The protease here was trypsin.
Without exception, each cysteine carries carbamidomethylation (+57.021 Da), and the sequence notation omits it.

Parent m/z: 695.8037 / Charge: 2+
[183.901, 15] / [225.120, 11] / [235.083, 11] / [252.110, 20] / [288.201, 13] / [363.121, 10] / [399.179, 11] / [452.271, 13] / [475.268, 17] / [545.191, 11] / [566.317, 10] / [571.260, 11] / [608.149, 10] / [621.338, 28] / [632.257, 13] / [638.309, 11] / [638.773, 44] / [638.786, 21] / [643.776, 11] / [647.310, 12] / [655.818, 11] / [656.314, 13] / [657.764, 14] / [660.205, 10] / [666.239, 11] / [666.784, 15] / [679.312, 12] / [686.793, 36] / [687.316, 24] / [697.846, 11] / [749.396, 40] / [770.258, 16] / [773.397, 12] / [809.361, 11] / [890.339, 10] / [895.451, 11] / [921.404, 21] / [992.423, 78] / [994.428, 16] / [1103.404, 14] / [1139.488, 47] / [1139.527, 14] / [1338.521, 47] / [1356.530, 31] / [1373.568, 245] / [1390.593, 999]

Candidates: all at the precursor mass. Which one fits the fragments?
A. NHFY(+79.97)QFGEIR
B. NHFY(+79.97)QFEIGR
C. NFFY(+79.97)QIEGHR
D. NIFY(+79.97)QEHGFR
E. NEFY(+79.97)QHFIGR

A - NHFY(+79.97)QFGEIR. Matching the b and y ions to the spectrum gives 10 for A, 8 for B, 1 for C, 1 for D and 1 for E.

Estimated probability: 0.99
Peaks accounted for:
235.083 → b2-NH3
252.110 → b2
288.201 → y2
399.179 → b3
621.338 → y5
638.773 → y9 2+
686.793 → prec-H2O 2+
749.396 → y6
770.258 → b5
992.423 → y7
1103.404 → b8
1139.488 → y8
1390.593 → prec